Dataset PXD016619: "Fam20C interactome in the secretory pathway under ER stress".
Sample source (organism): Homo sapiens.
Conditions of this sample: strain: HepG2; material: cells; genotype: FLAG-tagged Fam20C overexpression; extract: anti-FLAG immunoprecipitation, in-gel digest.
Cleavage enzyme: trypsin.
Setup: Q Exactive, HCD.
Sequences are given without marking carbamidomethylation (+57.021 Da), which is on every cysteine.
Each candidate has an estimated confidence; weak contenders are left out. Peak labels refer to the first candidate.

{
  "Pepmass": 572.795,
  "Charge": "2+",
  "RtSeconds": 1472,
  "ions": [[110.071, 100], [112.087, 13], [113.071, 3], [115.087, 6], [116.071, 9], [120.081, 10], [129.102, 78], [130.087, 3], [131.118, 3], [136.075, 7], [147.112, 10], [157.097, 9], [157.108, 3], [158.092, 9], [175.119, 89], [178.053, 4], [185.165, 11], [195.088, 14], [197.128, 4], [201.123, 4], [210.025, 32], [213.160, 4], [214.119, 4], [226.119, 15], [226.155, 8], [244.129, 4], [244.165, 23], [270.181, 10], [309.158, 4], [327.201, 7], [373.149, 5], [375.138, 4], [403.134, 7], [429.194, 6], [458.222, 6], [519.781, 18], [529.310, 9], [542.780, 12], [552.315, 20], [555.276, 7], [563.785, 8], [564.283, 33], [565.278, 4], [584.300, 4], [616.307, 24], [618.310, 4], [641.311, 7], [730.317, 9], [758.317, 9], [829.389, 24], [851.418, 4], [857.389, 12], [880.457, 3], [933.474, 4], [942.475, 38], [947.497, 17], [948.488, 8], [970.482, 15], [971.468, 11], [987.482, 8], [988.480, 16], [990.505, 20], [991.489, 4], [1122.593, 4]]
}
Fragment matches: 175.119 (y1 +R); 195.088 (b2 +HG); 403.134 (b4 +GE[+21.9819]); 758.317 (b8); 857.389 (b9 +V); 429.194 (b9++); 970.482 (b10 +L); 157.108 (y1-H2O); 158.092 (y1-NH3); 933.474 (y9-NH3); 990.505 (y10-NH3); 375.138 (a4); 829.389 (a9); 942.475 (a10); 563.785 (precursor-H2O++); 564.283 (precursor-NH3++); 110.071 (imm. H); 112.087 (imm. R-NH3)
Suggested sequence: HGGENVAAVLR, carrying a sodium ion in place of a proton (+21.982 Da) at an undetermined site
Posterior probability: 90%
Protein: 2-hydroxyacyl-CoA lyase 2 (ILVBL, A1L0T0) | Location: 53-63 | Taxon: Homo sapiens | Observed mass: 1143.575 Da